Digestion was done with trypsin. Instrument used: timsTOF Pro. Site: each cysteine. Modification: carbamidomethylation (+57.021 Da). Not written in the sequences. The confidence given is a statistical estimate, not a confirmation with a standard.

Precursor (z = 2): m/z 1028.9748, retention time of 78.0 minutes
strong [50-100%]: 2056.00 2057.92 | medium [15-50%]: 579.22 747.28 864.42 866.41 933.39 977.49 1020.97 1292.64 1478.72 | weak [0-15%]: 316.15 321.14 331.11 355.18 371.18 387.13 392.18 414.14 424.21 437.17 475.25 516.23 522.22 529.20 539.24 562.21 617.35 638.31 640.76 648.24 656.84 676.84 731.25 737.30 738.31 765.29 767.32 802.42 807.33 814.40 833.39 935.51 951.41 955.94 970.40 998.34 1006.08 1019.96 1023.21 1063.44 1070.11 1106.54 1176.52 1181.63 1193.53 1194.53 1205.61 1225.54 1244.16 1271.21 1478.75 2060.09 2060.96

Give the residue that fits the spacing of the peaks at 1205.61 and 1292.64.
The residue matching the gap of 87.03 is serine (S), residue mass 87.03.

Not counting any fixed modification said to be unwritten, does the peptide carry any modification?
No modification to report.

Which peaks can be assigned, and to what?
424.21 is y3 +YNK; 539.24 is y4 +D; 638.31 is y5 +V; 864.42 is y7 +PE; 977.49 is y8 +L; 1106.54 is y9 +E; 1205.61 is y10 +V; 1292.64 is y11 +S; 1478.72 is y12 +W; 579.22 is b5; 765.29 is b6 +W; 951.41 is b8 +SV; 1193.53 is b10 +EL; 522.22 is y4-NH3; 833.39 is y14-NH3 2+; 955.94 is y16-NH3 2+; 414.14 is b4-H2O; 747.28 is b6-H2O; 933.39 is b8-H2O; 1063.44 is b9-NH3; 1176.52 is b10-NH3; 1019.96 is precursor-H2O 2+

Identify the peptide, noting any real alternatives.
ENMGFWSVELPEVDYNK (confidence 0.99)

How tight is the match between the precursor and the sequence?
+5.0 ppm, based on a calculated m/z of 1028.9697.

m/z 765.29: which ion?
m/z: 765.29 | Ion: b6 | Description: the first 6 residues (ENMGFW), charge 1+

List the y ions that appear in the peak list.
y3, y4, y5, y7, y8, y9, y10, y11 and y12.